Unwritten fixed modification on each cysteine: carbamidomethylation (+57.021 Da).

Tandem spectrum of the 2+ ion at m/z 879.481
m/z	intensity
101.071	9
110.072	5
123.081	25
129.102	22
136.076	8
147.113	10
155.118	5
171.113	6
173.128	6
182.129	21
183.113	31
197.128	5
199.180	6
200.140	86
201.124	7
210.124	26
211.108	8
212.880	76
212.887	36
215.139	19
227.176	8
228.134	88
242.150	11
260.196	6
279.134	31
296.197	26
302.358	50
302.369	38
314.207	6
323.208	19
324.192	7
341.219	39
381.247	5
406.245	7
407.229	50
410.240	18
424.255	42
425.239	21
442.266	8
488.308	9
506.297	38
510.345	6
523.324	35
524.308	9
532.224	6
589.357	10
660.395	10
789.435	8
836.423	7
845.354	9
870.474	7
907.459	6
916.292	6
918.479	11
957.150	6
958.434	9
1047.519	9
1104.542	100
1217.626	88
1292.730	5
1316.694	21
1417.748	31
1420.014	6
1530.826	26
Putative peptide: QVITVLGEEEATDLIK
Probability correct: 0.99
Runners-up: none close
Formula: C77H132N18O28; Calculated mass: 1756.9458 Da; Bonds covered: 13 of 15; Measured neutral mass: 1756.947 Da; Order not shown by the fragments: Q1-V2, D13-L14
Ion assignments:
101.071	9	a1
110.072	5	unassigned
123.081	25	unassigned
129.102	22	y1-H2O
136.076	8	unassigned
147.113	10	y1
155.118	5	unassigned
171.113	6	LG internal
173.128	6	TV-CO internal
182.129	21	unassigned
183.113	31	TV-H2O internal
197.128	5	IT-H2O internal
199.180	6	LI-CO internal
200.140	86	a2
201.124	7	TV internal
210.124	26	b2-H2O
211.108	8	b2-NH3
212.880	76	unassigned
212.887	36	unassigned
215.139	19	IT internal
227.176	8	LI internal
228.134	88	b2
242.150	11	unassigned
260.196	6	y2
279.134	31	unassigned
296.197	26	VIT-H2O internal
302.358	50	unassigned
302.369	38	unassigned
314.207	6	VIT internal
323.208	19	b3-H2O
324.192	7	b3-NH3
341.219	39	b3
381.247	5	unassigned
406.245	7	unassigned
407.229	50	unassigned
410.240	18	unassigned
424.255	42	b4-H2O
425.239	21	b4-NH3
442.266	8	b4
488.308	9	y4
506.297	38	unassigned
510.345	6	unassigned
523.324	35	b5-H2O
524.308	9	b5-NH3
532.224	6	unassigned
589.357	10	y5
660.395	10	y6
789.435	8	y7
836.423	7	unassigned
845.354	9	unassigned
870.474	7	parent-H2O++
907.459	6	unassigned
916.292	6	unassigned
918.479	11	y8
957.150	6	unassigned
958.434	9	unassigned
1047.519	9	y9
1104.542	100	y10
1217.626	88	y11
1292.730	5	unassigned
1316.694	21	y12
1417.748	31	y13
1420.014	6	unassigned
1530.826	26	y14

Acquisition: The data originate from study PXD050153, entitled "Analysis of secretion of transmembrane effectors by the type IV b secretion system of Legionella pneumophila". The sample is from Legionella pneumophila. Enzyme used for proteolysis: trypsin. Instrument = Q Exactive; fragmentation = HCD.